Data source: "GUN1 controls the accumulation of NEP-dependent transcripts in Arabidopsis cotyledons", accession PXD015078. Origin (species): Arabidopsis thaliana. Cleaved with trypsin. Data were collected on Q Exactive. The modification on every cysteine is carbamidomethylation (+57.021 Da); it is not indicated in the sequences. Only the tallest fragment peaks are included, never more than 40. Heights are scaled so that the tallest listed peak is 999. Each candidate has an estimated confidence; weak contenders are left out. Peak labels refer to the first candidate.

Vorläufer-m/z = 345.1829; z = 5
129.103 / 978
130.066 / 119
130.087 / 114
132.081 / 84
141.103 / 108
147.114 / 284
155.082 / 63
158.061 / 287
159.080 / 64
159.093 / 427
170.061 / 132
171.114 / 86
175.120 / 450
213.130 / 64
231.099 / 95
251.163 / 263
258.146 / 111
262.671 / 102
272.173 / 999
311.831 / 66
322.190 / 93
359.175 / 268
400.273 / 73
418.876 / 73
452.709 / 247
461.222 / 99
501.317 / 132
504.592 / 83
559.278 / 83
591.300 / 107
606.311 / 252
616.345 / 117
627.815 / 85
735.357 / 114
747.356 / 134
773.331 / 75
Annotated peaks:
* 175.120 = y1
* 272.173 = y2
* 400.273 = y3
* 501.317 = y4
* 251.163 = y4^2
* 616.345 = y5
* 559.278 = y9^2
* 627.815 = y10^2
* 418.876 = y10^3
* 504.592 = y13^3
* 258.146 = int. TGV
Peptide call: IPTGVHEEDKDTKPR, 99%
Modifications: none
Explained intensity: 36%
Protein: FAM10 family protein At4g22670 (At4g22670, Q93YR3)
Order not shown by the fragments: I1-P2, T3-V5, E7-K10